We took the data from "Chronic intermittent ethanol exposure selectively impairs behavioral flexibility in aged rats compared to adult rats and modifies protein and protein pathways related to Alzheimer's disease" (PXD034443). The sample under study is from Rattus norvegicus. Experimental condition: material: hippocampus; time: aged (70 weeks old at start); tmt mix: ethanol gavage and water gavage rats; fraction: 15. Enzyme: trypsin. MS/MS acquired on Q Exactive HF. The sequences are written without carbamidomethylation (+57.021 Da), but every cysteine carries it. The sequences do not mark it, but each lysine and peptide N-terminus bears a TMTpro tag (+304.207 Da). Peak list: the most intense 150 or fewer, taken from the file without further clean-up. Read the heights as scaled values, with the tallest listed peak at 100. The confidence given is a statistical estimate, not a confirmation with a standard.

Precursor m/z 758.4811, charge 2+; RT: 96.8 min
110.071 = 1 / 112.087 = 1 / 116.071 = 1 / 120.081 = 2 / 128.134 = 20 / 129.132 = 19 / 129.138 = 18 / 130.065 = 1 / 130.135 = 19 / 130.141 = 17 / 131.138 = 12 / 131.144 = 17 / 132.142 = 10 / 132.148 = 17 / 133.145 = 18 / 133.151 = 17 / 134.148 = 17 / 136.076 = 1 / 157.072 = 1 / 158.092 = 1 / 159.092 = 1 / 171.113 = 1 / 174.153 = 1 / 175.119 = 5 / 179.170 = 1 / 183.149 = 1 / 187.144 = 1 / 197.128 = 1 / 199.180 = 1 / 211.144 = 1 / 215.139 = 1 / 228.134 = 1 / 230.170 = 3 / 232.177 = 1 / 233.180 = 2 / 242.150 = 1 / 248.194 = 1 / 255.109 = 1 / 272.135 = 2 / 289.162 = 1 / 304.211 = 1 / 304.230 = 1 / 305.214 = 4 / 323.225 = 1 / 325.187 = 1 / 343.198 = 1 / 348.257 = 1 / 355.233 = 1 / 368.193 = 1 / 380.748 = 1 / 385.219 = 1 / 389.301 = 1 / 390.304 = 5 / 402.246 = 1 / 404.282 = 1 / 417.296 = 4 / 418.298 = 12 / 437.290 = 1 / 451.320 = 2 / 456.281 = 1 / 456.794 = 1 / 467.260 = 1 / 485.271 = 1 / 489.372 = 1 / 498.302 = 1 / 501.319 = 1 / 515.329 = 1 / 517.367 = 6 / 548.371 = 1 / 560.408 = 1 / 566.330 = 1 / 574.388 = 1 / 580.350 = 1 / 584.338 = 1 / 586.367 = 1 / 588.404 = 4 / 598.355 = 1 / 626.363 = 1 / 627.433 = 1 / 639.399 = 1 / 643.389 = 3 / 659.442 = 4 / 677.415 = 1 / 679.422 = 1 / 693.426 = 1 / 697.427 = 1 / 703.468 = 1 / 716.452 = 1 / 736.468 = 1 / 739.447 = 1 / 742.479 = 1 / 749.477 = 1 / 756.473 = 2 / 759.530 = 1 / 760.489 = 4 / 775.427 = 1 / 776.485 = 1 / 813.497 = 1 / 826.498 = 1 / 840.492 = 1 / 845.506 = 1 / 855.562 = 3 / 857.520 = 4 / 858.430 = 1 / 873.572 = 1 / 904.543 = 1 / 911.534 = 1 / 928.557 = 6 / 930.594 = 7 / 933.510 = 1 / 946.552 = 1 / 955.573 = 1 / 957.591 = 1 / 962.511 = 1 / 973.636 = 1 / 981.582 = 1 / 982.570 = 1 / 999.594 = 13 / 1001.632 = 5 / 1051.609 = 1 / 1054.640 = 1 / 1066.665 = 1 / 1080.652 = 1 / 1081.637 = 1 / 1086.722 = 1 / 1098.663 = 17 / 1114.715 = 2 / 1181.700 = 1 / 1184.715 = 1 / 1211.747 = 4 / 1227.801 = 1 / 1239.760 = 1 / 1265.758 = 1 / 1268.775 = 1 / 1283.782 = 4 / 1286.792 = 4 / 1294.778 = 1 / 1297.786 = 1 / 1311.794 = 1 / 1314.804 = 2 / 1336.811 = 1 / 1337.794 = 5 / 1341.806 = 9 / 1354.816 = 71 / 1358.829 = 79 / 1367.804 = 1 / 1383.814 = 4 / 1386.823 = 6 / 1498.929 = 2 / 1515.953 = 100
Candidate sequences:
  LVAATLGAILNR, probability 99%
PTMs: only the fixed ones
Theoretical neutral mass: 1514.9469 Da
Precursor mass error: +0.5 ppm
Share of listed intensity explained: 64%
Cleavages seen: 11 of 11
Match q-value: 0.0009
Termini: one end was not made by the enzyme
Interpreted peaks: 112.087 (R-NH3 immonium), 128.134 (reporter ion), 129.132 (reporter ion), 129.138 (reporter ion), 130.135 (reporter ion), 130.141 (reporter ion), 131.138 (reporter ion), 131.144 (reporter ion), 132.142 (reporter ion), 132.148 (reporter ion), 133.145 (reporter ion), 133.151 (reporter ion), 134.148 (reporter ion), 158.092 (y1-NH3), 175.119 (y1), 242.150 (internal-VAA), 272.135 (y2-NH3), 289.162 (y2), 305.214 (intact tag), 343.198 (internal-VAAT), 355.233 (internal-LGAI), 385.219 (y3-NH3), 390.304 (a1), 402.246 (y3), 418.298 (b1), 489.372 (a2), 498.302 (y4-NH3), 515.329 (y4), 517.367 (b2), 560.408 (a3), 586.367 (y5), 588.404 (b3), 626.363 (y6-NH3), 643.389 (y6), 659.442 (b4), 739.447 (y7-NH3), 742.479 (b5-H2O), 749.477 (precursor-H2O(2+)), 756.473 (y7), 760.489 (b5), 840.492 (y8-NH3), 855.562 (b6-H2O), 857.520 (y8), 873.572 (b6), 911.534 (y9-NH3), 928.557 (y9), 930.594 (b7), 973.636 (a8), 981.582 (y10-H2O), 982.570 (y10-NH3), 999.594 (y10), 1001.632 (b8), 1080.652 (y11-H2O), 1081.637 (y11-NH3), 1086.722 (a9), 1098.663 (y11), 1114.715 (b9), 1227.801 (b10), 1515.953 (precursor)